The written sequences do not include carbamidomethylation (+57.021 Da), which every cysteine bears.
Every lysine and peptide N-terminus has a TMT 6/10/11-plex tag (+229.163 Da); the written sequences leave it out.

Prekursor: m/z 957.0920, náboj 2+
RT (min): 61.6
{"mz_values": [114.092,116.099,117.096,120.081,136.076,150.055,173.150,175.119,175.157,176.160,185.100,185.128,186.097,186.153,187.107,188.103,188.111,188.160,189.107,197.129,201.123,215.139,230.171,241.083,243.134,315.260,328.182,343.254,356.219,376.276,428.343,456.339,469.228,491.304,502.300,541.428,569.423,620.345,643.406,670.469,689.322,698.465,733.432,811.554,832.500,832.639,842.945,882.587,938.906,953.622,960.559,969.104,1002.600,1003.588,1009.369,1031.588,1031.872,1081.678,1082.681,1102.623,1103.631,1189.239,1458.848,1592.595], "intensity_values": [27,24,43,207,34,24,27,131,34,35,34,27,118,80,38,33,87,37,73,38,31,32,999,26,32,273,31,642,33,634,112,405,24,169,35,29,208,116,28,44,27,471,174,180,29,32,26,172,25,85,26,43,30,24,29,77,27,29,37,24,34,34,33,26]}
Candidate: LILELAAQVLEDK
Match confidence: 0.99
Other candidates: nothing close
PTMs: only the fixed ones; Formula: C82[13C]8H155N17[15N]2O25; Explained intensity: 75%; Protein: Calsequestrin-1 (Casq1, O09165); Protein's organism: Mus musculus; Cleavage: one end was not made by the enzyme; Residues whose order the peaks leave open: none
Identified fragments: tag ion at 230.171; b1+ at 343.254; y1+ at 376.276; b4+ at 698.465; b2+ at 456.339; a1+ at 315.260; b3+ at 569.423; b5+ at 811.554; y4+ at 733.432; b6+ at 882.587; y2+ at 491.304; y3+ at 620.345; a2+ at 428.343; b7+ at 953.622; y7+ at 1031.588; a4+ at 670.469; b8+ 13C at 1082.681; internal ILE at 356.219; internal LE-CO at 215.139; internal LE at 243.134; b8+ at 1081.678; y5+ at 832.500; a3+ at 541.428; internal LA at 185.128; y6+ at 960.559; y8+ at 1102.623

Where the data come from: Species: Mus musculus. The sample: strain: C57BL/6 background; material: tibialis anterior muscle; health: mixed: healthy and Duchenne muscular dystrophy models; time: 16 weeks of age; multiplexed genotypes: wild type, mdx, mdx52 (3 mice each); fraction: IEF fraction 31. Proteolytic enzyme: trypsin. Peptides were fragmented with HCD and the spectra were recorded on Q Exactive.